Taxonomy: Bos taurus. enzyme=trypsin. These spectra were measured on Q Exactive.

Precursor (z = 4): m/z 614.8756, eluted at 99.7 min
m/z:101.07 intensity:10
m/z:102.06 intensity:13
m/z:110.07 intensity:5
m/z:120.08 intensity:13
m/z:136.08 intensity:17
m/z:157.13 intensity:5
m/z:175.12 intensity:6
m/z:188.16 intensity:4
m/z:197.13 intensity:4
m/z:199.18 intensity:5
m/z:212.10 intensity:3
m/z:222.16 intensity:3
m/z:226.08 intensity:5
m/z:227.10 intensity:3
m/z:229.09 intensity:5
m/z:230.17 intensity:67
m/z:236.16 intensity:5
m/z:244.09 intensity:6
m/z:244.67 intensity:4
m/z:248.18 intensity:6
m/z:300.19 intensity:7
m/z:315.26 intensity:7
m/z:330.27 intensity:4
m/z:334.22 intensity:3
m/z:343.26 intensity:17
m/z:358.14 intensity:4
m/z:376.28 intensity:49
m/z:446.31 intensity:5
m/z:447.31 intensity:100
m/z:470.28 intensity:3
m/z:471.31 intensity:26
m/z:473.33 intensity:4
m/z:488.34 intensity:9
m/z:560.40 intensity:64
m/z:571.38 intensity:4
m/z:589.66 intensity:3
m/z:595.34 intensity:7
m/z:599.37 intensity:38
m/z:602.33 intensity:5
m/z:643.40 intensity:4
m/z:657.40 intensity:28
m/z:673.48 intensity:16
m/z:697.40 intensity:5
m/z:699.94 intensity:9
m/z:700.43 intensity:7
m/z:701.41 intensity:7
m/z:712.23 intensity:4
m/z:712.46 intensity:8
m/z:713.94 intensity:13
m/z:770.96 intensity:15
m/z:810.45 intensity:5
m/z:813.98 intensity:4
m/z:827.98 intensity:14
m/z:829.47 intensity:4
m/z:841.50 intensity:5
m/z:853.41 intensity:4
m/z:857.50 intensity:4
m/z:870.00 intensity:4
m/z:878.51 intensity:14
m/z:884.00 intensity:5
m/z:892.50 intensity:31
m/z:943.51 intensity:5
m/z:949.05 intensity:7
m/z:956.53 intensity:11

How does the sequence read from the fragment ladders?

The precursor at m/z 614.8756 with charge 4+ has a neutral mass of 2455.473 Da.

Start at 19.018 (water plus a proton) and follow the y series from the C-terminus:
y1 376.28: +357.26 = K(+229.16)
y2 447.31: +71.03 = A
y3 560.40: +113.09 = L/I
y4 673.48: +113.08 = L/I
Delta (MH+ - last y): 1783.00 = a gap that this step does not resolve

b series, read from the N-terminus, beginning at a proton (1.007):
b1 343.26: +342.25 = L/I with the terminal +229.16
b2 471.31: +128.05 = Q
b3 599.37: +128.06 = Q
b4 712.46: +113.09 = L/I
b5 841.50: +129.04 = E
b6 956.53: +115.03 = D

Joining the ladders at b 956.53 and y 673.48: 827.48 = a gap that this step does not resolve

That gives [TMT6plex]-LQQLED[827.48 Da]LLAK[TMT6plex]; these steps do not settle the rest. I and L are not distinguished.

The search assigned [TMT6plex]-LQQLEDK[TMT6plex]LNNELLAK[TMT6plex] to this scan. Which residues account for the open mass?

Gap 827.48 -> K[TMT6plex]LNNE (827.470)
Its calculated mass is 2455.462 Da, and the precursor gives 2455.473.

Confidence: secure, 99%
Peak assignments: {"Imm-Q": 101.07, "Imm-E": 102.06, "int. NE-H2O": 226.08, "int. NN": 229.09, "cleaved tag": 230.17, "int. NE": 244.09, "a(1)": 315.26, "b(1)": 343.26, "int. NNE": 358.14, "y(1)": 376.28, "y(2)": 447.31, "b(2)": 471.31, "y(3)": 560.40, "a(3)": 571.38, "b(3)": 599.37, "int. EDK[TMT6plex]": 602.33, "b(7)++": 657.40, "y(4)": 673.48, "b(4)": 712.46, "b(8)++": 713.94, "b(9)++": 770.96, "b(10)++": 827.98, "b(5)": 841.50, "b(11)-NH3++": 884.00, "b(11)++": 892.50, "b(12)++": 949.05, "b(6)": 956.53}